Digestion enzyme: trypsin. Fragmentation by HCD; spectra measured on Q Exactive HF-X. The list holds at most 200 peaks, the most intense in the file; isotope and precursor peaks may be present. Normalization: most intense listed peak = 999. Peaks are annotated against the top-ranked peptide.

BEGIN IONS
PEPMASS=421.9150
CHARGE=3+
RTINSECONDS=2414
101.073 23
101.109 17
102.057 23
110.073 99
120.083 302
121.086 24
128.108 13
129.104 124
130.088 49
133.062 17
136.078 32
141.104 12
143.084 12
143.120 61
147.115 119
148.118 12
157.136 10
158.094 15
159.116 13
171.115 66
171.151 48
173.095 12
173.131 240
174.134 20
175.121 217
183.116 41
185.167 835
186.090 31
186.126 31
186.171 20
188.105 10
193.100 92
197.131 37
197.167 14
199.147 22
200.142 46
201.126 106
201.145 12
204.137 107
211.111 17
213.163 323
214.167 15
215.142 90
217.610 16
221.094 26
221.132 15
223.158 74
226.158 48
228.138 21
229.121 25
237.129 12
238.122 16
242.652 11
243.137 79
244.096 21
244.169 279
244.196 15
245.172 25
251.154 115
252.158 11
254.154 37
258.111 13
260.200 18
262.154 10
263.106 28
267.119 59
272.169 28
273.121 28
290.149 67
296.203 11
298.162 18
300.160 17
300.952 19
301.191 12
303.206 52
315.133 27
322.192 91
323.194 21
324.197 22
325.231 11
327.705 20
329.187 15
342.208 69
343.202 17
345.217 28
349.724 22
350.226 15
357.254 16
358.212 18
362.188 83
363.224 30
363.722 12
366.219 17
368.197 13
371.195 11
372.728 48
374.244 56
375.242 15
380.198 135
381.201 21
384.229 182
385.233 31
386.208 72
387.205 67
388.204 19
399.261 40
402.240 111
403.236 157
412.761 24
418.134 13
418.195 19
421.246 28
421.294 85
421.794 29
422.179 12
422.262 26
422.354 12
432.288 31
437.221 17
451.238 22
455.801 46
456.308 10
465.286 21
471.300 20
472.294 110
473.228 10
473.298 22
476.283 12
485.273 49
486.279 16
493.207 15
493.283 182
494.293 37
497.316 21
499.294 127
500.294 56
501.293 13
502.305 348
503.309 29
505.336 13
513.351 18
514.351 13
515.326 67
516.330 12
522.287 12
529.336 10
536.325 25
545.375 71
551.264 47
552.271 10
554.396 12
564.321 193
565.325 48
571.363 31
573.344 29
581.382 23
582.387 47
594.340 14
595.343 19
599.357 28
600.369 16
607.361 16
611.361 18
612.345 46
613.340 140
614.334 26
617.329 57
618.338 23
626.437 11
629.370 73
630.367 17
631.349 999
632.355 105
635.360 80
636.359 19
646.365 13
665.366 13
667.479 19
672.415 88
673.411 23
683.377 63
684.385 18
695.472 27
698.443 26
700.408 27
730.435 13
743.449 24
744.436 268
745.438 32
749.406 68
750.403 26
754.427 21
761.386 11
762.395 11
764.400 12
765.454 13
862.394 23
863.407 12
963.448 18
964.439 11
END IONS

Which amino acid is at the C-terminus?
Lysine, symbol K.

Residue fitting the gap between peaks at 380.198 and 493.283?
Gap: 113.085 | Match: leucine or isoleucine (L/I) | Residue mass: 113.084

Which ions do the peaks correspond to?
101.109,immonium K
102.057,immonium E
110.073,immonium H
129.104,y_1-H2O
130.088,y_1-NH3
147.115,y_1
148.118,y_1 isotope
223.158,a_2
226.158,y_2-H2O
244.169,y_2
245.172,y_2 isotope
251.154,b_2
252.158,b_2 isotope
345.217,y_3
362.188,b_3-H2O
380.198,b_3
381.201,b_3 isotope
384.229,y_4-H2O
385.233,y_4-H2O isotope
386.208,int. NIGT
402.240,y_4
465.286,a_4
493.283,b_4
497.316,y_5-H2O
515.326,y_5
516.330,y_5 isotope
536.325,a_5
564.321,b_5
565.325,b_5 isotope
607.361,a_6
611.361,y_6-H2O
612.345,y_6-NH3
629.370,y_6
635.360,b_6
636.359,b_6 isotope
683.377,y_7-NH3
684.385,y_7-NH3 isotope
700.408,y_7
749.406,b_7
750.403,b_7 isotope
754.427,y_8-NH3

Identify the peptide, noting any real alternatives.
1. HIELAANIGTPK, probability 90%

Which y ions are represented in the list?
y1, y2, y3, y4, y5, y6 and y7.

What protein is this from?
Phosphoenolpyruvate-protein phosphotransferase (ptsP, A0A5F0N0H4, Carnobacterium divergens), residues 270 to 281; it is shared, with other genes numbering 1.

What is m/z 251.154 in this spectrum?
The peak at m/z 251.154 belongs to b_2, i.e. the first 2 residues (HI), charge 1+.